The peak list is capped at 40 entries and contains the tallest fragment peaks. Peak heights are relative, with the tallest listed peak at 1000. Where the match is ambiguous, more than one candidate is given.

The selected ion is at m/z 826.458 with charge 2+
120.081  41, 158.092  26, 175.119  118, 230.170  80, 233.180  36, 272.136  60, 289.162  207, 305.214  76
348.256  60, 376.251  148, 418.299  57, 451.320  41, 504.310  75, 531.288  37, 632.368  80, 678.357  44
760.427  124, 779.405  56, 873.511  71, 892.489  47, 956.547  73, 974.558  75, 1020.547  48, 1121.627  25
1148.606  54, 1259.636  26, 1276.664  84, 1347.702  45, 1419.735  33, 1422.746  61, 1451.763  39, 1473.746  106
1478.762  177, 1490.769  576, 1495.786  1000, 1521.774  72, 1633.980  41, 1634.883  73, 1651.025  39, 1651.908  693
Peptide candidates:
1. [TMTpro]-AQQQLTFLENR | 0.99
Modifications: a TMTpro tag on the N-terminus | Bond coverage: 9 of 10 | Protein: Coiled-coil and C2 domain-containing protein 1B (CC2D1A, A0A9F2NQG2) | Protein positions: 552-562 | Precursor neutral mass: 1650.901 Da
Labelled peaks: 120.081 -> imm. F, 158.092 -> y1-NH3, 175.119 -> y1, 272.136 -> y2-NH3, 289.162 -> y2, 305.214 -> cleaved tag, 348.256 -> a1, 376.251 -> b1, 504.310 -> b2, 531.288 -> y4, 632.368 -> b3, 678.357 -> y5, 760.427 -> b4, 779.405 -> y6, 873.511 -> b5, 892.489 -> y7, 956.547 -> b6-H2O, 974.558 -> b6, 1020.547 -> y8, 1121.627 -> b7, 1148.606 -> y9, 1259.636 -> y10-NH3, 1276.664 -> y10, 1651.908 -> prec

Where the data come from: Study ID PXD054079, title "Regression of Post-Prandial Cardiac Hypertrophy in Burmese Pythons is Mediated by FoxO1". The sample derives from Python bivittatus. The study asks how post-prandial cardiac hypertrophy in Burmese pythons regresses during fasting after a meal. Python ventricular tissue from several feeding timepoints (2 pythons per timepoint, 2 preparations per ventricle) was profiled by TMT-based proteomics alongside transcriptomics, and FoxO1 function was tested in cultured cardiomyocytes treated with post-fed python plasma. The protein sample was treated with trypsin for digestion. Measurements were performed with Q Exactive HF-X as the instrument. These are deconvoluted peaks, so an ion of higher charge, the precursor included, can appear at its 1+ m/z.